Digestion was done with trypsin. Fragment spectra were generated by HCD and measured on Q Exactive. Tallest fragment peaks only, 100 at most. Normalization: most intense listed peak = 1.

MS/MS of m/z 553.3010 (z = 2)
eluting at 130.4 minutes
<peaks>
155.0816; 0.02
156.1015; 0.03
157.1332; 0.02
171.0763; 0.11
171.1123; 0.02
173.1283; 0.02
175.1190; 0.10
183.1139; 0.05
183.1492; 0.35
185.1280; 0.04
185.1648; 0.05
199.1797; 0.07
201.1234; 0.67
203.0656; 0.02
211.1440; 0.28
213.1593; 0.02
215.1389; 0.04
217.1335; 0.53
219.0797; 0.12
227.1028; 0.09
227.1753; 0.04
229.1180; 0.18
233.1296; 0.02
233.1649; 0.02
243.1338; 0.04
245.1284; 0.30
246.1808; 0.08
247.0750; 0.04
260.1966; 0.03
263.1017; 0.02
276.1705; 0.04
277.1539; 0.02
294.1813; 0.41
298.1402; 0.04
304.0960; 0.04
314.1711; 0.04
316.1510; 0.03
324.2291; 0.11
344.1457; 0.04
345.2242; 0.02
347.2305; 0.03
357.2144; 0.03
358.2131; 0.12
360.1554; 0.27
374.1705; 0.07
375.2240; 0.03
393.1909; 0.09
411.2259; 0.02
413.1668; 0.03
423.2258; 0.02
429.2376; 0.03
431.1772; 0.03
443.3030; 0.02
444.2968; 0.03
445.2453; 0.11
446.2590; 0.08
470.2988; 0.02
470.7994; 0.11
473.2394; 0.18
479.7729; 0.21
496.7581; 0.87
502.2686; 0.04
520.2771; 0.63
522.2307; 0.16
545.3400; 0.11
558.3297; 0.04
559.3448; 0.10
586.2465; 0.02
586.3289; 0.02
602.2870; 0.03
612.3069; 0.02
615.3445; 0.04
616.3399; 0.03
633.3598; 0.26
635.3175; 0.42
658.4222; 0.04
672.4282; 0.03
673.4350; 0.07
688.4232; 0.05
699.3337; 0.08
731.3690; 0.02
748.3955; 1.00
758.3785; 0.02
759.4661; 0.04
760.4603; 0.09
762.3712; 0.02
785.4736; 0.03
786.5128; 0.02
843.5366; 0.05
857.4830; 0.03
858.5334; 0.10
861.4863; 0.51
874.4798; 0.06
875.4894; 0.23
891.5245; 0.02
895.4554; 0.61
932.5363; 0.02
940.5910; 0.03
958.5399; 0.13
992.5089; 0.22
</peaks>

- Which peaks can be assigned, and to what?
  294.1813 y2 +FK; 423.2258 y3 +E; 520.2771 y4 +P; 633.3598 y5 +I; 895.4554 y7 +FD; 992.5089 y8 +P; 496.7581 y8++; 211.1440 b2 +IP; 358.2131 b3 +F; 473.2394 b4 +D; 586.3289 b5 +I; 276.1705 y2-H2O; 277.1539 y2-NH3; 502.2686 y4-H2O; 615.3445 y5-H2O; 616.3399 y5-NH3; 183.1492 a2; 445.2453 a4; 558.3297 a5; 201.1234 internal-DI-CO; 217.1335 internal-PF-CO; 227.1028 internal-PE; 229.1180 internal-DI; 245.1284 internal-PF; 263.1017 internal-FD; 360.1554 internal-PFD; 374.1705 internal-PEF; 699.3337 internal-PFDIPE

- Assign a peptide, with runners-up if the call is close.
  IPFDIPEFK
Probability correct: 99%
Alternatives: nothing close